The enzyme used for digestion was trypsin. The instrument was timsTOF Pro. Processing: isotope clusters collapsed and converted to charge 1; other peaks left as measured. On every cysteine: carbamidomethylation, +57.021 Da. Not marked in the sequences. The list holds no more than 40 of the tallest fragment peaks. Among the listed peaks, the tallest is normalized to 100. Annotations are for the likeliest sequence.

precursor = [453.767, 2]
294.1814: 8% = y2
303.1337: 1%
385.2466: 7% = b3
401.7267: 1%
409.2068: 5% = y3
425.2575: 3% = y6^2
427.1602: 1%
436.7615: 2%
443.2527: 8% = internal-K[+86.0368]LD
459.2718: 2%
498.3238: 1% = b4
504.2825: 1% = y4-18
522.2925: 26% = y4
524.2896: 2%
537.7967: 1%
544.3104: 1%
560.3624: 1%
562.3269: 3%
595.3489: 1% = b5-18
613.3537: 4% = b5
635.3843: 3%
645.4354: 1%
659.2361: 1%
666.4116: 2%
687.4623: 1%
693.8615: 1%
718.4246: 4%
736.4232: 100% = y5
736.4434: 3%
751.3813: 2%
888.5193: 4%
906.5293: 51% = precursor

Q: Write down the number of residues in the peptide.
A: 7 residues in total.

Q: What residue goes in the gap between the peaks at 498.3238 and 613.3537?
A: The gap comes to 115.0299. The residue that fits is aspartate (D), residue mass 115.0269.

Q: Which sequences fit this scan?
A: GIK[+86.0368]LDFK
Probability: 90%
Runners-up: -

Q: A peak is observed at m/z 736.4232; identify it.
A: The ion y5 accounts for m/z 736.4232: the last 5 residues (KLDFK), charge 1+.

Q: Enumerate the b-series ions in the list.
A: b3, b4 and b5.

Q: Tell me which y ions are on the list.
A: y2, y3, y4, y5 and y6.

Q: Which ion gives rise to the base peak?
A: m/z 736.4232 is labelled y5, which refers to the last 5 residues (KLDFK), charge 1+.